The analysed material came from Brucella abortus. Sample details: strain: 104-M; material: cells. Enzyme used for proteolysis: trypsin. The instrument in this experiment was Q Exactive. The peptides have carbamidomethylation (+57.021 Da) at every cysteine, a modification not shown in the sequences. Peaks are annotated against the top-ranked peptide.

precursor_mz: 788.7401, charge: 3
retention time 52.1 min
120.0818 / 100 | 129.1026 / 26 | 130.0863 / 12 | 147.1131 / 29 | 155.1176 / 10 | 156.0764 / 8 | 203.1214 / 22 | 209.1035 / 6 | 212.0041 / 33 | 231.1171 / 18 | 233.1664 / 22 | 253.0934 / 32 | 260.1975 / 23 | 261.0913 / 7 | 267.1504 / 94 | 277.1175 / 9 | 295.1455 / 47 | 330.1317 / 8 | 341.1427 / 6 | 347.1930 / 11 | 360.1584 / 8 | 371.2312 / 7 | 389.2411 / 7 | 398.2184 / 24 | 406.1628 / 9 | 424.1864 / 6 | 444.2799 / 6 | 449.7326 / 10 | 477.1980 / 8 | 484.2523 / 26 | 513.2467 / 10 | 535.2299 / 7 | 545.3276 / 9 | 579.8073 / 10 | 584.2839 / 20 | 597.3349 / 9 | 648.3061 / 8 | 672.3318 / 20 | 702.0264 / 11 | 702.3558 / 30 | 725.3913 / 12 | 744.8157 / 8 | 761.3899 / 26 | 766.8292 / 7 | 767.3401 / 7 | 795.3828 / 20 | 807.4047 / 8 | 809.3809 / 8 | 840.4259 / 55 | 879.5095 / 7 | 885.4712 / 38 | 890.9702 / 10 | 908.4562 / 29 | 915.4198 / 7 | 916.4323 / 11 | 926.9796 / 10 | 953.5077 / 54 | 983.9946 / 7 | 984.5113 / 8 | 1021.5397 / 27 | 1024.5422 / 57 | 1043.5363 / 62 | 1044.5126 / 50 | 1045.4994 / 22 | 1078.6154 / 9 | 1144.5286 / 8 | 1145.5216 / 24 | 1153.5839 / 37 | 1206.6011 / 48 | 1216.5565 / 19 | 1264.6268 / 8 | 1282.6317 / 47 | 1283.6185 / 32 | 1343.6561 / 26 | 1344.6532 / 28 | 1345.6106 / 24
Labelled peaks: 147.1131 [y1], 260.1975 [y2], 389.2411 [y3], 545.3276 [y5], 885.4712 [y8], 1043.5363 [y10], 1206.6011 [y11], 1343.6561 [y12], 672.3318 [y12^2], 890.9702 [y16^2], 983.9946 [y18^2], 398.2184 [b3], 513.2467 [b4], 584.2839 [b5], 795.3828 [b7], 908.4562 [b8], 1021.5397 [b9], 579.8073 [b10^2], 129.1026 [y1-H2O], 130.0863 [y1-NH3], 371.2312 [y3-H2O], 1044.5126 [b19-NH3^2], 233.1664 [a2], 120.0818 [imm F], 1344.6532 [y12+i]
Peptide call: LFHDAPNILHYGTPNEGVEIK (very strong, 99%)
PTMs: none
Chemical formula: C108H162N28O32
Share of listed intensity explained: 41%
Backbone bonds with an ion: 13 of 20
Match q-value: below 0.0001
Protein: Methionine aminopeptidase (map, Q57CL4)
Position in protein: 189-209
Taxon: Brucella abortus
Residues whose order the peaks leave open: L1-H3, P6-N7, G12-T13, P14-E16, G17-V18
Likely also present: FFEEAIDQLHAEK (2+, m/z 788.89): 295.1455 [b2], 347.1930 [y3], 424.1864 [b3], 484.2523 [y4], 597.3349 [y5], 725.3913 [y6], 840.4259 [y7], 953.5077 [y8], 1024.5422 [y9], 1153.5839 [y10], 1282.6317 [y11]